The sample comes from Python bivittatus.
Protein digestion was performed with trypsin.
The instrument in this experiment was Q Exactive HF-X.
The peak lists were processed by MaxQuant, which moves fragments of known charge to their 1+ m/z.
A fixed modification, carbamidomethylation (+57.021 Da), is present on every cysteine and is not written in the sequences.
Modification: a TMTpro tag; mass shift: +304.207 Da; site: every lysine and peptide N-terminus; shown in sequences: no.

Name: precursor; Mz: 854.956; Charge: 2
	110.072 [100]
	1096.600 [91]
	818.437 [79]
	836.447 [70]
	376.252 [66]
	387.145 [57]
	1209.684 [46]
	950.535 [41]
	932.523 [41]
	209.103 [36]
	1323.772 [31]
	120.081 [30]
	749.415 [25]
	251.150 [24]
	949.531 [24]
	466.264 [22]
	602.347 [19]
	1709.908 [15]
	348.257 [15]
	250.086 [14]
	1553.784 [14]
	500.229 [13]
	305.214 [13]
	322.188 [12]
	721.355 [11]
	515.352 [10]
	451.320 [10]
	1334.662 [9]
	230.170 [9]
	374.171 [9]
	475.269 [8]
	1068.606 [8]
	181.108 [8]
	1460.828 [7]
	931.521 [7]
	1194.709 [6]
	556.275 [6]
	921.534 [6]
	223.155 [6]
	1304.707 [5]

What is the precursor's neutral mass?
A neutral mass of 1707.897 Da follows from (m/z − 1.00728) × 2.

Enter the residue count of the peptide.
12 residues long.

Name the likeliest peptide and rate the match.
APEFSIFILHAC
Confidence: 99%
Not ruled out: none

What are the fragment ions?
* 250.09 = y2
* 387.15 = y3
* 500.23 = y4
* 376.25 = b1
* 602.35 = b3
* 749.42 = b4
* 836.45 = b5
* 949.53 = b6
* 1096.60 = b7
* 1209.68 = b8
* 818.44 = b5-H2O
* 931.52 = b6-H2O
* 348.26 = a1
* 921.53 = a6
* 1068.61 = a7
* 181.11 = internal HA-CO
* 209.10 = internal HA
* 223.16 = internal LH-CO
* 251.15 = internal LH
* 322.19 = internal LHA
* 374.17 = internal PEF
* 721.36 = internal PEFSIF
* 110.07 = imm. H
* 120.08 = imm. F
* 305.21 = whole tag

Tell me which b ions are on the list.
b1, b3, b4, b5, b6, b7 and b8.

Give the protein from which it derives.
Aspartate aminotransferase (GOT1, A0A9F2N4W2), residues 183 to 194.

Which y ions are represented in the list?
y2, y3 and y4.

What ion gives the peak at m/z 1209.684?
The peak at m/z 1209.684 is b8: the first 8 residues (APEFSIFI), charge 1+.